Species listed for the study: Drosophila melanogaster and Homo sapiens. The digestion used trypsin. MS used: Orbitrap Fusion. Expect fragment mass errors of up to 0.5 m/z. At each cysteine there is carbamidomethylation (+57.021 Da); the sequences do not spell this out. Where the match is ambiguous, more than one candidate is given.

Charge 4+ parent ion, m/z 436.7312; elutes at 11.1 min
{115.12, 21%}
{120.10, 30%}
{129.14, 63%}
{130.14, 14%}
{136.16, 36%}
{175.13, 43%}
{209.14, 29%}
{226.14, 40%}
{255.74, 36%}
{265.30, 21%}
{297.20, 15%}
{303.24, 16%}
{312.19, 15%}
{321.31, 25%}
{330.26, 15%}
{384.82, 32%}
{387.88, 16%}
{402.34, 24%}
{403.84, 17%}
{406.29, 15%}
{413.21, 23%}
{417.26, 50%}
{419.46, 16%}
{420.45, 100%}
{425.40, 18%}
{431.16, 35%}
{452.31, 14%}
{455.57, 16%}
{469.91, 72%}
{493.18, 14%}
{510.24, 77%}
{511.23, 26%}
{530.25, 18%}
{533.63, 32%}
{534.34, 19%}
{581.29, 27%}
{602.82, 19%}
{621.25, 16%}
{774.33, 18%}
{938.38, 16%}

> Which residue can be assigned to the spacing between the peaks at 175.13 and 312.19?
The peaks are 137.06 apart, matching histidine (H) with residue mass 137.06.

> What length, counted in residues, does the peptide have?
Residues: 16.

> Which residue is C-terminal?
It is arginine (R).

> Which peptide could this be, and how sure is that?
KPNSGHFAVPQAPTHR (confidence 99%)

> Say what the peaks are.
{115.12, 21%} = unknown
{120.10, 30%} = immonium F
{129.14, 63%} = unknown
{130.14, 14%} = unknown
{136.16, 36%} = unknown
{175.13, 43%} = y1
{209.14, 29%} = b2-NH3
{226.14, 40%} = b2
{255.74, 36%} = y4²⁺
{265.30, 21%} = unknown
{297.20, 15%} = unknown
{303.24, 16%} = unknown
{312.19, 15%} = y2
{321.31, 25%} = unknown
{330.26, 15%} = unknown
{384.82, 32%} = b7²⁺
{387.88, 16%} = unknown
{402.34, 24%} = unknown
{403.84, 17%} = y7²⁺
{406.29, 15%} = unknown
{413.21, 23%} = y3
{417.26, 50%} = unknown
{419.46, 16%} = unknown
{420.45, 100%} = b8²⁺
{425.40, 18%} = unknown
{431.16, 35%} = unknown
{452.31, 14%} = unknown
{455.57, 16%} = unknown
{469.91, 72%} = b9²⁺
{493.18, 14%} = y4-NH3
{510.24, 77%} = y4
{511.23, 26%} = y4 isotope
{530.25, 18%} = unknown
{533.63, 32%} = unknown
{534.34, 19%} = unknown
{581.29, 27%} = y5
{602.82, 19%} = unknown
{621.25, 16%} = b6
{774.33, 18%} = unknown
{938.38, 16%} = b9

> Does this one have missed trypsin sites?
No site was missed.

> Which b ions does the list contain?
b2, b6, b7, b8 and b9.